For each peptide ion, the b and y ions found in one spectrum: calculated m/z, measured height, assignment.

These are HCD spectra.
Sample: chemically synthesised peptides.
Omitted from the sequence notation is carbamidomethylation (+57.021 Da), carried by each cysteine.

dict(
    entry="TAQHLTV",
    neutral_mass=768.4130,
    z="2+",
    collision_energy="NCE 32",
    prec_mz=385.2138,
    mz=np.array([110.07, 438.21, 118.09, 173.09, 551.29, 219.13, 469.28, 652.34, 668.37, 597.34, 301.15, 276.15, 219.61, 326.67, 334.69]),
    y=np.array([100, 98, 92, 78, 77, 67, 33, 21, 21, 15, 10, 9, 8, 4, 4]),
    ann=["imm H", "b4", "y1", "b2", "b5", "y2", "y4", "b6", "y6", "y5", "b3", "b5^2+", "b4^2+", "b6^2+", "y6^2+"]
)

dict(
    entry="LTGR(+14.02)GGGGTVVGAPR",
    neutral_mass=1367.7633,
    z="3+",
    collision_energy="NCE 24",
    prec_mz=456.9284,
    mz=np.array([400.23, 499.30, 870.48, 771.41, 250.15, 435.74, 577.82, 628.35, 386.21, 598.37, 343.21, 670.36, 272.17, 175.12, 215.14, 299.69, 485.28]),
    y=np.array([100, 68, 40, 33, 17, 13, 13, 13, 9, 7, 6, 4, 3, 2, 2, 2, 2]),
    ann=["y4", "y5", "y10", "b9", "y5^2+", "y10^2+", "y13^2+", "y14^2+", "b9^2+", "y6", "y3", "b8", "y2", "y1", "b2", "y6^2+", "b11^2+"]
)

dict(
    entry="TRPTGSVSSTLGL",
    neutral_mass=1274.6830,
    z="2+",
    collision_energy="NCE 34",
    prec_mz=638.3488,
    mz=np.array([974.49, 699.38, 189.12, 393.71, 786.41, 1087.57, 600.31, 132.10, 873.44, 1144.60, 350.19, 302.21, 258.16, 487.75, 513.28, 300.66, 437.22, 1018.54, 544.29]),
    y=np.array([100, 79, 68, 63, 41, 36, 34, 33, 31, 28, 23, 21, 20, 4, 4, 3, 3, 3, 2]),
    ann=["b10", "b7", "y2", "b8^2+", "b8", "b11", "b6", "y1", "b9", "b12", "b7^2+", "y3", "b2", "b10^2+", "b5", "b6^2+", "b9^2+", "y11", "b11^2+"]
)

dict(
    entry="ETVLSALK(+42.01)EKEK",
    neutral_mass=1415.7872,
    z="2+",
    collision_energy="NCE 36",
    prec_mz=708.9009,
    mz=np.array([974.55, 1087.64, 887.52, 703.40, 816.48, 231.10, 533.29, 330.17, 404.25, 487.78, 544.32, 1186.70, 276.16, 147.11, 593.86, 444.26, 443.25, 408.74, 644.38]),
    y=np.array([100, 51, 36, 35, 31, 30, 25, 23, 22, 12, 11, 11, 9, 7, 5, 4, 3, 2, 2]),
    ann=["y8", "y9", "y7", "y5", "y6", "b2", "y4", "b3", "y3", "y8^2+", "y9^2+", "y10", "y2", "y1", "y10^2+", "y7^2+", "b4", "y6^2+", "y11^2+"]
)

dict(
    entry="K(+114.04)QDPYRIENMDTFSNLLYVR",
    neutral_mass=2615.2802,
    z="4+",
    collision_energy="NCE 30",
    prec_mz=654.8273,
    mz=np.array([550.33, 437.25, 803.37, 752.85, 864.49, 663.42, 777.46, 629.81, 876.90, 977.44, 486.23, 695.33, 920.42, 274.19, 175.12, 727.35, 535.92, 371.20, 1011.56, 1033.98, 572.79, 613.95, 689.66, 451.73, 749.37, 1258.62]),
    y=np.array([100, 84, 65, 41, 30, 26, 24, 20, 20, 20, 14, 13, 11, 10, 9, 9, 8, 7, 7, 7, 6, 4, 4, 3, 3, 3]),
    ann=["y4", "y3", "b12^2+", "b11^2+", "y7", "y5", "y6", "b9^2+", "b13^2+", "b15^2+", "b3", "b10^2+", "b14^2+", "y2", "y1", "b17^3+", "b12^3+", "b2", "y8", "b16^2+", "b8^2+", "b14^3+", "b16^3+", "b6^2+", "y18^3+", "b9"]
)

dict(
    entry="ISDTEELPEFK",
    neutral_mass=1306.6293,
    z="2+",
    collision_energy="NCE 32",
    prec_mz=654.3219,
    mz=np.array([520.28, 1194.55, 201.12, 294.18, 1107.52, 633.36, 992.49, 762.40, 891.45, 316.15, 147.11, 675.28, 417.20, 423.22]),
    y=np.array([100, 40, 36, 29, 28, 22, 21, 19, 16, 11, 7, 6, 5, 4]),
    ann=["y4", "y10", "b2", "y2", "y9", "y5", "y8", "y6", "y7", "b3", "y1", "b6", "b4", "y3"]
)

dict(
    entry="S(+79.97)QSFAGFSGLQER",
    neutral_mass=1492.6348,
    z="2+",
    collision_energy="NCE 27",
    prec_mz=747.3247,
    mz=np.array([893.45, 964.48, 689.36, 1111.55, 1198.59, 836.43, 602.33, 296.06, 383.10, 175.12, 304.16, 432.22, 545.30, 530.16, 601.20, 482.75, 599.80]),
    y=np.array([100, 91, 63, 45, 27, 25, 23, 18, 14, 7, 7, 7, 4, 3, 3, 2, 1]),
    ann=["y8", "y9", "y6", "y10", "y11", "y7", "y5", "b2", "b3", "y1", "y2", "y3", "y4", "b4", "b5", "y9^2+", "y11^2+"]
)